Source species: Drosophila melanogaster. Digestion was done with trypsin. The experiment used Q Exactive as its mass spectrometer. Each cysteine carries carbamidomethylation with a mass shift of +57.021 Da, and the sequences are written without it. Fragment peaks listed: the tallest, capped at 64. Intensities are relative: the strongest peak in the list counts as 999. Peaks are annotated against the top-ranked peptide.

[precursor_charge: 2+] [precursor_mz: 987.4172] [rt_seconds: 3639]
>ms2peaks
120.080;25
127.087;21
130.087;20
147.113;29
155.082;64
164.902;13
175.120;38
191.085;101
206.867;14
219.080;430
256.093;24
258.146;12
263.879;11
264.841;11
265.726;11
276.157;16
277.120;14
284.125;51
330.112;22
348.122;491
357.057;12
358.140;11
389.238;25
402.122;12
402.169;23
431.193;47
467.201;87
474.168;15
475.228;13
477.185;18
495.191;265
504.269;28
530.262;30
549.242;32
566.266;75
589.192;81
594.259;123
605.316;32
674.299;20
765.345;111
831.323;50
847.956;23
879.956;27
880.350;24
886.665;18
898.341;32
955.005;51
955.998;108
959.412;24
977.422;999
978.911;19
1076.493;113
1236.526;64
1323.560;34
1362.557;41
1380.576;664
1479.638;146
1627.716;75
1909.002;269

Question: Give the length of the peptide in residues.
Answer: Peptide length = 17 residues.

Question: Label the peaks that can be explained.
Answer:
m/z 147.113: y1
m/z 276.157: y2
m/z 389.238: y3
m/z 504.269: y4
m/z 605.316: y5
m/z 765.345: y6
m/z 977.422: y8
m/z 1076.493: y9
m/z 1236.526: y10
m/z 1323.560: y11
m/z 1380.576: y12
m/z 1479.638: y13
m/z 219.080: b2
m/z 348.122: b3
m/z 495.191: b4
m/z 594.259: b5
m/z 898.341: b8
m/z 130.087: y1-NH3
m/z 258.146: y2-H2O
m/z 959.412: y8-H2O
m/z 1362.557: y12-H2O
m/z 155.082: b2-CH4SO
m/z 284.125: b3-CH4SO
m/z 330.112: b3-H2O
m/z 431.193: b4-CH4SO
m/z 477.185: b4-H2O
m/z 530.262: b5-CH4SO
m/z 191.085: a2
m/z 566.266: a5
m/z 978.911: prec-NH3^2+
m/z 277.120: int EF
m/z 474.168: int PDCT
m/z 589.192: int PDCTD
m/z 120.080: imm. F

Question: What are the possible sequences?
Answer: M[+15.9949]AEFVGSCVPDCTDLEK
How sure: 99%

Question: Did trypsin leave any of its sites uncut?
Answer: No, none.

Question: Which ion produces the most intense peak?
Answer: Ion y8 is the peak at m/z 977.422: the last 8 residues (PDCTDLEK), charge 1+.

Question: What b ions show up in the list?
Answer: b2, b3, b4, b5 and b8.

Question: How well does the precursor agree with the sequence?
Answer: The calculated m/z comes out at 987.4181, for an error of -0.9 ppm.